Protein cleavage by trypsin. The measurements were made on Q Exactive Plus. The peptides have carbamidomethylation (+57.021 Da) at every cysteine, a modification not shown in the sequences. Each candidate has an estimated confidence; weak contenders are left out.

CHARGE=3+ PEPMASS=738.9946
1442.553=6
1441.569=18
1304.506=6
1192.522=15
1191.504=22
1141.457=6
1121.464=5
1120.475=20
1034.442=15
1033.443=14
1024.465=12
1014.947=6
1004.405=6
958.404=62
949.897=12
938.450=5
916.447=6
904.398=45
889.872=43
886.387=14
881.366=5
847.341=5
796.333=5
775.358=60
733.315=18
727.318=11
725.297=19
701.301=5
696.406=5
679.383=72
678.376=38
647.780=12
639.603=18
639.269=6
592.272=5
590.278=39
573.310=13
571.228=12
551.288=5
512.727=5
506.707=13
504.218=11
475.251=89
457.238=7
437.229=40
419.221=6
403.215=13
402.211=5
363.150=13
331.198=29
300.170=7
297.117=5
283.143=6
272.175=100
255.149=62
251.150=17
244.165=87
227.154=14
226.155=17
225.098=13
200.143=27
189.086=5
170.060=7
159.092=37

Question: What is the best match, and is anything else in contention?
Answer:
#1 WLHSGRGDDASEEGQN[+0.9840]GSSPK: 99%

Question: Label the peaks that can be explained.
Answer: y2 244.165, y3 331.198, y5 475.251, y6 590.278, y8 775.358, y9 904.398, y10 1033.443, y11 1120.475, y12 1191.504, y18++ 889.872, y19++ 958.404, y19+++ 639.269, y20++ 1014.947, b2 300.170, b3 437.229, b9 1024.465, b9++ 512.727, y2-H2O 226.155, y5-H2O 457.238, y9-H2O 886.387, y18-NH3++ 881.366, y19-NH3++ 949.897, b3-H2O 419.221, b9-NH3++ 504.218, b12-NH3++ 647.780, a2 272.175, p-NH3+++ 733.315, int. HS 225.098, int. LH 251.150, immonium W 159.092, y10 isotope 1034.442